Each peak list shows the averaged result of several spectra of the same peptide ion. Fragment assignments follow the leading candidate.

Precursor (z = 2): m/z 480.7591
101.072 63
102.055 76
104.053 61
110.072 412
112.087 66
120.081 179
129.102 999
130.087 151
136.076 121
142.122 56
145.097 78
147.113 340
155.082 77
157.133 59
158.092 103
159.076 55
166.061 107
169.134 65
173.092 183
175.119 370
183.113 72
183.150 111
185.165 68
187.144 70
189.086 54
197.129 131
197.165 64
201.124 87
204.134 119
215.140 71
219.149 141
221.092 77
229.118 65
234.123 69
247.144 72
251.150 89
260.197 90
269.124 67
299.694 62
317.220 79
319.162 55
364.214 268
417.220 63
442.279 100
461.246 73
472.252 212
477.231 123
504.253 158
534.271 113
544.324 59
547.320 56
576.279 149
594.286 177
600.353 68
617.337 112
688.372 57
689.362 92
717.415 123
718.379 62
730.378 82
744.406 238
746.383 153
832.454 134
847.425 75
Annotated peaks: 101.072 is imm Q, 102.055 is imm E, 112.087 is imm R-NH3, 158.092 is y1-NH3, 175.119 is y1, 187.144 is a2, 197.129 is b2-H2O, 215.140 is b2, 417.220 is y4, 472.252 is prec-NH3 2+, 504.253 is y5, 617.337 is y6, 746.383 is y7, 847.425 is y8
First choice: LTELSGGQR
Assignment confidence: high
Modified residues: none
Formula: C39H69N13O15
Intensity explained: 21%
Protein match: Fe(3+) dicitrate transport ATP-binding protein FecE (fecE, P15031)
Protein positions: 136-144

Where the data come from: The sample analysed here came from Escherichia coli. Fragmentation by HCD.